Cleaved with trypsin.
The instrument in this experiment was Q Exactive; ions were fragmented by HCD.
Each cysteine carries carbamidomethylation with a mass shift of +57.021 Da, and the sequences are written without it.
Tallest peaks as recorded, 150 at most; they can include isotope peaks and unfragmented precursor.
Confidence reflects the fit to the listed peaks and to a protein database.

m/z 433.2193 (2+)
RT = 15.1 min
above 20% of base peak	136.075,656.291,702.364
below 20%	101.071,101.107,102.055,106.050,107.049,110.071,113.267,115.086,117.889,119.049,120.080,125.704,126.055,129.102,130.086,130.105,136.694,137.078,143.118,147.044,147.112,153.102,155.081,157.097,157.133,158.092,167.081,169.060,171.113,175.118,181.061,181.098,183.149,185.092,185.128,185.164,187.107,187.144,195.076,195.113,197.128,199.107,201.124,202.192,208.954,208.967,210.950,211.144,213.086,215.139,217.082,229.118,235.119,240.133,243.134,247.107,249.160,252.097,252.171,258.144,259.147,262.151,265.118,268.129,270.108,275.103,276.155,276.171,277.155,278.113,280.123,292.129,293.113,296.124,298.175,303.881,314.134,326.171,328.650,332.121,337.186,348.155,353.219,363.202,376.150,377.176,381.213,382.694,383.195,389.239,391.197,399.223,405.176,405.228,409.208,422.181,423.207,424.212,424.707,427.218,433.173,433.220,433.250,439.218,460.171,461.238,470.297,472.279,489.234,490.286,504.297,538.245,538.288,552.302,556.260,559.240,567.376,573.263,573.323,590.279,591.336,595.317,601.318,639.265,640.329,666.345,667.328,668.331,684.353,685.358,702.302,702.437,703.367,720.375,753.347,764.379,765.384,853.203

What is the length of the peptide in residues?
7 residues in total.

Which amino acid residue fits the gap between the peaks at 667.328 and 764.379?
A difference of 97.051 is observed; it matches proline (P), residue mass 97.053.

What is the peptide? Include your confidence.
TPDLYEK
Est. probability: 99%
Other possibilities: nothing close

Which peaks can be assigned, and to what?
147.112: y(1), 276.155: y(2), 439.218: y(3), 552.302: y(4), 667.328: y(5), 764.379: y(6), 382.694: y(6)(2+), 199.107: b(2), 314.134: b(3), 427.218: b(4), 590.279: b(5), 129.102: y(1)-H2O, 130.086: y(1)-NH3, 258.144: y(2)-H2O, 181.098: b(2)-H2O, 296.124: b(3)-H2O, 409.208: b(4)-H2O, 171.113: a(2), 399.223: a(4), 424.707: precursor-NH3(2+), 433.220: precursor(2+), 185.092: int. PD-CO, 201.124: int. DL-CO, 213.086: int. PD, 229.118: int. DL, 249.160: int. LY-CO, 265.118: int. YE-CO, 275.103: int. YE-H2O, 277.155: int. LY, 293.113: int. YE, 326.171: int. PDL, 489.234: int. PDLY, 101.107: immonium K, 102.055: immonium E, 136.075: immonium Y, 130.105: y(1)-H2O M+1, 137.078: immonium Y M+1, 259.147: y(2)-H2O M+1, 383.195: y(6)(2+) M+1, 668.331: y(5) M+1, 765.384: y(6) M+1

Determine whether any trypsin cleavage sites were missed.
Zero.

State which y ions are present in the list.
y1, y2, y3, y4, y5 and y6.

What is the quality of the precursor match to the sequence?
Calc. m/z 433.2187, error +1.3 ppm.

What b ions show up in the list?
b2, b3, b4 and b5.